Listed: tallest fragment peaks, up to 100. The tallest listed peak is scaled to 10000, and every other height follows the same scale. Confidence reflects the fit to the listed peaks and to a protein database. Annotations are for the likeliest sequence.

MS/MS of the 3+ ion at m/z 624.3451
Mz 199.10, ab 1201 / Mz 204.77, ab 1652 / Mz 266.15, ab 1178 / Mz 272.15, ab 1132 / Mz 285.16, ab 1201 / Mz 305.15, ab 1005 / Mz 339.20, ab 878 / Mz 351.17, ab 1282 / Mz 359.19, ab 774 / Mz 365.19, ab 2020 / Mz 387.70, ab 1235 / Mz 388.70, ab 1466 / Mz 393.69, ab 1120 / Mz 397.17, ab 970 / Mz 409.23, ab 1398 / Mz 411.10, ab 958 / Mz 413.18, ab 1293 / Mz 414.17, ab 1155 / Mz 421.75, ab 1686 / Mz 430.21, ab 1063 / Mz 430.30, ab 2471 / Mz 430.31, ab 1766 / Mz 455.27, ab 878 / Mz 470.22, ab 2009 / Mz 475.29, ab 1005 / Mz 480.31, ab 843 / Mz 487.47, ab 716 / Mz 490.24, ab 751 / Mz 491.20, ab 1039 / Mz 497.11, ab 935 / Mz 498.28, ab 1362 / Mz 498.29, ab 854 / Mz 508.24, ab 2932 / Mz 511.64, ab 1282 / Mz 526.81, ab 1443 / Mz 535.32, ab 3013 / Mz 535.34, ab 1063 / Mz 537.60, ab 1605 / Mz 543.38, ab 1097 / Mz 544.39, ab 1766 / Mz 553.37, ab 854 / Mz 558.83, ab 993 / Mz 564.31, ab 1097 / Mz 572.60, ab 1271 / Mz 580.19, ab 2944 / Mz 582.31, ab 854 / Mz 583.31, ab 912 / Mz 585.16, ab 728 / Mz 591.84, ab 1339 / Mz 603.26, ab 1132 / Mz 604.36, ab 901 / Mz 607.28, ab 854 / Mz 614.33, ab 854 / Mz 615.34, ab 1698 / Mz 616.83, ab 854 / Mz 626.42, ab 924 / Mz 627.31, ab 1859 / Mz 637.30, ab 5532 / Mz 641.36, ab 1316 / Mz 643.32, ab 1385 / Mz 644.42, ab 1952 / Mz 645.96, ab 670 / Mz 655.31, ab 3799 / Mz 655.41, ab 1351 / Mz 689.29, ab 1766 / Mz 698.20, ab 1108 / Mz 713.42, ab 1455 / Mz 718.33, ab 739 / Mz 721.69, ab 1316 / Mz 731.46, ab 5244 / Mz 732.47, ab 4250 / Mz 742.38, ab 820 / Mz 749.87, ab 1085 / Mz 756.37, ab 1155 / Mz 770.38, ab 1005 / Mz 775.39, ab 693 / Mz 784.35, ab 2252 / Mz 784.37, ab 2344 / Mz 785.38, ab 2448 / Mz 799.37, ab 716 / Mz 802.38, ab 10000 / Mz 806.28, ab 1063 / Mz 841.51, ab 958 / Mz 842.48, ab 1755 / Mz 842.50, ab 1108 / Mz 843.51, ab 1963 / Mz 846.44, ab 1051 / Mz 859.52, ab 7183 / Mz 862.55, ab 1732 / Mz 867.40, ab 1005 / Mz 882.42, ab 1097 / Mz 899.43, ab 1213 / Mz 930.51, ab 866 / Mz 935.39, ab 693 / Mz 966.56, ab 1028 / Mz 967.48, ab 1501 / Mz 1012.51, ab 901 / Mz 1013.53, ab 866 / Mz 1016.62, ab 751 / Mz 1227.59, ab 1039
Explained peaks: y9++ at 535.34 | b12++ at 614.33 | y5-H2O at 626.42 | y5 at 644.42 | y6 at 731.46 | b8-H2O at 784.37 | b8 at 802.38 | b9-NH3 at 882.42 | b9 at 899.43
Peptide candidates:
#1 NSLSPTMAPKLSLEVRK: low
Measured neutral mass: 1870.013 Da

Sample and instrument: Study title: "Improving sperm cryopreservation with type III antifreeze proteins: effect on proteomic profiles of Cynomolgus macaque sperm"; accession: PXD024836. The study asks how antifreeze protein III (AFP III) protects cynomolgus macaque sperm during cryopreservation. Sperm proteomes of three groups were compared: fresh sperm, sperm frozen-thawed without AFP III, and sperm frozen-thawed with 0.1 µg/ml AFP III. Digestion: trypsin. Recorded on timsTOF Pro.